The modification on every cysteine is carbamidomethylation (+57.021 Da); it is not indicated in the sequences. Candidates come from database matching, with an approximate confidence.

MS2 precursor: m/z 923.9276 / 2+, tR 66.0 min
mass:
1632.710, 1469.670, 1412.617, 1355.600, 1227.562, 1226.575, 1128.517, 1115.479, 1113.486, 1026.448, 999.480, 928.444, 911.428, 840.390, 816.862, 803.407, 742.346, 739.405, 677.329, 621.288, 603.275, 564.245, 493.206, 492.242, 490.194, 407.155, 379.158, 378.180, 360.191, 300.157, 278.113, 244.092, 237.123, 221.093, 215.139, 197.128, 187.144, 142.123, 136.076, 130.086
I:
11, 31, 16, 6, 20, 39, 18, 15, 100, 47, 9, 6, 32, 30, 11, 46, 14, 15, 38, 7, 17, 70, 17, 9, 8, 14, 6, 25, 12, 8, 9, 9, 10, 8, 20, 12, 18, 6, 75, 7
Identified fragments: 378.180 y3, 493.206 y4, 564.245 y5, 677.329 y6, 840.390 y7, 911.428 y8, 1026.448 y9, 1113.486 y10, 1226.575 y11, 1355.600 y12, 1412.617 y13, 1632.710 y15, 816.862 y15 2+, 215.139 b2, 492.242 b5, 621.288 b6, 1469.670 b14, 130.086 y1-NH3, 197.128 b2-H2O, 360.191 b3-H2O, 603.275 b6-H2O, 803.407 b8-H2O, 187.144 a2, 221.093 internal YG, 244.092 internal GGE, 278.113 internal YGG, 300.157 internal GEL, 379.158 internal TYGG, 407.155 internal YGGE, 136.076 imm Y
Putative peptide: LTYGGELSDAYIADCAK
P(correct): 99%
Modifications: only the fixed ones; Elemental formula: C80H123N19O29S; Cleavages seen: 12 of 16; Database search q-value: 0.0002; Measured neutral mass: 1845.841 Da; Order not shown by the fragments: L1-T2, Y3-G4, C15-K17

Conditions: Material from Drosophila melanogaster was analysed. Sample conditions: strain: w1118; material: sperm from seminal vesicles; time: 7 days old; medium: cornmeal medium. Digestion of the proteins employed trypsin. For these measurements the instrument was Q Exactive.